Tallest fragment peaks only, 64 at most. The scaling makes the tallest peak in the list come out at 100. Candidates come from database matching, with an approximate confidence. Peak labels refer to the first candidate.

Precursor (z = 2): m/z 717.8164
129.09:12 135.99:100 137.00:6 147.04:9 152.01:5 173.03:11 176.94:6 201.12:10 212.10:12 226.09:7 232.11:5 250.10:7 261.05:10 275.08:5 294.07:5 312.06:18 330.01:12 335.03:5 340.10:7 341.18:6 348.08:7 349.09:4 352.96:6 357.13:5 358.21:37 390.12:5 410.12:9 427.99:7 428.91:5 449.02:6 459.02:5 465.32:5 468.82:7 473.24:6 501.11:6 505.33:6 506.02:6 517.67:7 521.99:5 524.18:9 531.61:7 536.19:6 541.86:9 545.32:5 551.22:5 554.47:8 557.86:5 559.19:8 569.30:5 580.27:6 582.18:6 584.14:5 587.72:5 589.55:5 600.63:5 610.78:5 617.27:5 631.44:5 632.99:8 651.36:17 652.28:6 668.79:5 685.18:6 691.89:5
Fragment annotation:
147.04,y1 +K
261.05,y2 +N
358.21,y3 +P
651.36,y6 +PPV
410.12,y7^2+ +S(+79.97)
201.12,b2 +AE
617.27,b6
129.09,y1-H2O
357.13,b4-H2O
173.03,a2
652.28,y6 isotope
Interpretation: AESSQNS(+79.97)PPVPNK
Probability correct: 0.90
Modifications: phosphorylation on S7
Calculated mass: 1433.6188 Da
Share of listed intensity explained: 23%
Cleavages seen: 6 of 12
From protein: Transcription factor E2F8 (E2f8, Q58FA4)
Taxon: Mus musculus
Order not shown by the fragments: A1-E2, S3-N6, P8-V10

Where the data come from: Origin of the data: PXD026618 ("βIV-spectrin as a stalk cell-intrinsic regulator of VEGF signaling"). The origin of the sample is Mus musculus. Sample conditions: material: endothelial cells; extract: phosphopeptide enrichment, TiO2. Instrument for these spectra: Orbitrap Fusion Lumos. Fragment tolerance: 0.5 m/z.